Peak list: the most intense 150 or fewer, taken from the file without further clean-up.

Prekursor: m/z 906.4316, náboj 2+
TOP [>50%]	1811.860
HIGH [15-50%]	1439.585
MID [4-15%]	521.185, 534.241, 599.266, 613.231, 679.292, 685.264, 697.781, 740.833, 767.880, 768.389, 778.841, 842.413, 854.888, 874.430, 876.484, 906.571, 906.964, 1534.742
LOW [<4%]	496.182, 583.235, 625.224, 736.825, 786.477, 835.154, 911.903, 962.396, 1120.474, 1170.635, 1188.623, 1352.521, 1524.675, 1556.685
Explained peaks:
y7	786.477
y13	1534.742
y13++	767.880
b4	496.182
b5	625.224
b12	1439.585
b8-CH4SO	962.396
p-CH4SO++	874.430
p	1811.860
First choice: NYM(+15.99)AETYHNDIALIK (0.90)
Mods: oxidation on M3
Theoretical neutral mass: 1810.8560 Da
Bond coverage: 5 of 14
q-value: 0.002
Order taken from the database: N1-Y2, M3-A4, T6-H8, N9-A12, L13-K15

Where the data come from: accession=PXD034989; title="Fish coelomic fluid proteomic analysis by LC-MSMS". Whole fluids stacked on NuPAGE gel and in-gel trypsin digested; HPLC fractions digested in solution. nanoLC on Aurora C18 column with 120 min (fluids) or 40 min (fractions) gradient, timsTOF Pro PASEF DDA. For digestion, trypsin was used. The mass spectrometer was timsTOF Pro.